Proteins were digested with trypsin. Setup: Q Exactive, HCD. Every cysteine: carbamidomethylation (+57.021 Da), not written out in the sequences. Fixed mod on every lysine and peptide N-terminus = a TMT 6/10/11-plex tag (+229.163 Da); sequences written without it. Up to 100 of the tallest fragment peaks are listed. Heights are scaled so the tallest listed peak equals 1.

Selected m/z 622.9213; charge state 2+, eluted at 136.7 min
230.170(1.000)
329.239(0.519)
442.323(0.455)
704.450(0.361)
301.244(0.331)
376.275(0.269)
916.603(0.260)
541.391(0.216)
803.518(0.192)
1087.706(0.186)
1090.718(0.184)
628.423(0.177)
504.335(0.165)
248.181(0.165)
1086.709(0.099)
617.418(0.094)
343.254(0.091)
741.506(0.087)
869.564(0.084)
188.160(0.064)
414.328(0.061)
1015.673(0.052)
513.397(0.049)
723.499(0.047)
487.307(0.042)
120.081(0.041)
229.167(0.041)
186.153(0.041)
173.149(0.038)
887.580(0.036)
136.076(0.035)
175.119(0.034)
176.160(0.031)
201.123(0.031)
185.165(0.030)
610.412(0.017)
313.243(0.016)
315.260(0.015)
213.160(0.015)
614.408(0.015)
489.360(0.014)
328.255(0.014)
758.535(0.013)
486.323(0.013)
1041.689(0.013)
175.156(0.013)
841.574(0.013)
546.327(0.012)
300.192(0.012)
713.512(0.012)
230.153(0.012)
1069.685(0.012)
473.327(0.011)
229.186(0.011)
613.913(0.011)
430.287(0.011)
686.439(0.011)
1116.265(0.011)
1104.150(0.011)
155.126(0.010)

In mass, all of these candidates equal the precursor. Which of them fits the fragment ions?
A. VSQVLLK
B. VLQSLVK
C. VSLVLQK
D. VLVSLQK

Answer: D

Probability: 0.99
Fragment annotation:
185.165: internal LV-CO
201.123: internal SL
213.160: internal LV
230.170: tag ion
300.192: internal LVS
301.244: a1
329.239: b1
376.275: y1
414.328: a2
442.323: b2
486.323: y2-H2O
487.307: y2-NH3
504.335: y2
513.397: a3
541.391: b3
610.412: b4-H2O
613.913: p-H2O++
614.408: p-NH3++
617.418: y3
628.423: b4
686.439: y4-H2O
704.450: y4
713.512: a5
723.499: b5-H2O
741.506: b5
803.518: y5
841.574: a6
869.564: b6
916.603: y6